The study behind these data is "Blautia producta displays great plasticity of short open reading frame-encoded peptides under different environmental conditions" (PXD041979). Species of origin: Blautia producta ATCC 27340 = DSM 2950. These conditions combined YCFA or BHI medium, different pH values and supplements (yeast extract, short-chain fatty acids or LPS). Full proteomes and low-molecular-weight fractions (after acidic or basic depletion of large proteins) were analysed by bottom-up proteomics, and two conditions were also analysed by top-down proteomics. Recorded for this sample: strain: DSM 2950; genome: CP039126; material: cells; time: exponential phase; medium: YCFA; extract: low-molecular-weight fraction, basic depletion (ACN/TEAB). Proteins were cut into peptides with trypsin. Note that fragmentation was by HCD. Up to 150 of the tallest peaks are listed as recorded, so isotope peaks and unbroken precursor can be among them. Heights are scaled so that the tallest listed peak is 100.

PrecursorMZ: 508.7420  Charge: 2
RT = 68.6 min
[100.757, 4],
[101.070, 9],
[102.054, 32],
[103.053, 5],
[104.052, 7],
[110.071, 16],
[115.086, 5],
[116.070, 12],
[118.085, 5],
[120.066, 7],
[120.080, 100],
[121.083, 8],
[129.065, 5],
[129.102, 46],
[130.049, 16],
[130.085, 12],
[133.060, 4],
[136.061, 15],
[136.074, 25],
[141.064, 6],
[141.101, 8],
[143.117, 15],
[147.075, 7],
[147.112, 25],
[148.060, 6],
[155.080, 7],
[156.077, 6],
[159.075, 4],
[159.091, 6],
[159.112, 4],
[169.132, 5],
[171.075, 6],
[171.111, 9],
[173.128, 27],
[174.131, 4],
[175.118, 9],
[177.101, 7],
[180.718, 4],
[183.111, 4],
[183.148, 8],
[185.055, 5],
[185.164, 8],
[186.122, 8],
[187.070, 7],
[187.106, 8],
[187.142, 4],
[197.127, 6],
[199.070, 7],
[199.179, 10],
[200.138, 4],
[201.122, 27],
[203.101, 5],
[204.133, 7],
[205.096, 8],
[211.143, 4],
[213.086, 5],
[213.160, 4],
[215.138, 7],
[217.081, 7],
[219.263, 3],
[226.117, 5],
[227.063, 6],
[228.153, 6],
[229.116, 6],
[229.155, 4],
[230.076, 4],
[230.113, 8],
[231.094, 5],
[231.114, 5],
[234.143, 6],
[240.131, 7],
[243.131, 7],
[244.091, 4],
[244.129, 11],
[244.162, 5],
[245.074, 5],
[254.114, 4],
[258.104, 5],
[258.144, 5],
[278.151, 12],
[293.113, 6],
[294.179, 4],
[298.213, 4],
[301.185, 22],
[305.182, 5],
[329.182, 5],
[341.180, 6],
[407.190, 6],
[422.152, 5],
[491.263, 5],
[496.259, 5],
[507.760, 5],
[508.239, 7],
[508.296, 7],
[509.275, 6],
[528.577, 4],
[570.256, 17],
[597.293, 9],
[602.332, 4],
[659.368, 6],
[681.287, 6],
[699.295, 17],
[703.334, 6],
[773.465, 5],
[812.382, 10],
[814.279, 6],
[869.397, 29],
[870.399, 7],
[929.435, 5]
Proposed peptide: FGIEYEMK
Certainty: 0.99
Calculated monoisotopic mass: 1015.4685 Da | Error: +1.0 ppm | Backbone bonds with an ion: 7 of 7 | Protein match: N5-carboxyaminoimidazole ribonucleotide mutase (purE, A0ABX6J5P3) | Species: Blautia producta | Measured neutral mass: 1015.469 Da
Ions assigned: 102.054 (immonium E) | 104.052 (immonium M) | 120.080 (immonium F) | 121.083 (immonium F isotope) | 129.102 (y1-H2O) | 130.085 (y1-NH3) | 136.074 (immonium Y) | 147.112 (y1) | 177.101 (a2) | 205.096 (b2) | 278.151 (y2) | 407.190 (y3) | 422.152 (int(EYE)) | 570.256 (y4) | 681.287 (y5-H2O) | 699.295 (y5) | 812.382 (y6) | 869.397 (y7) | 870.399 (y7 isotope)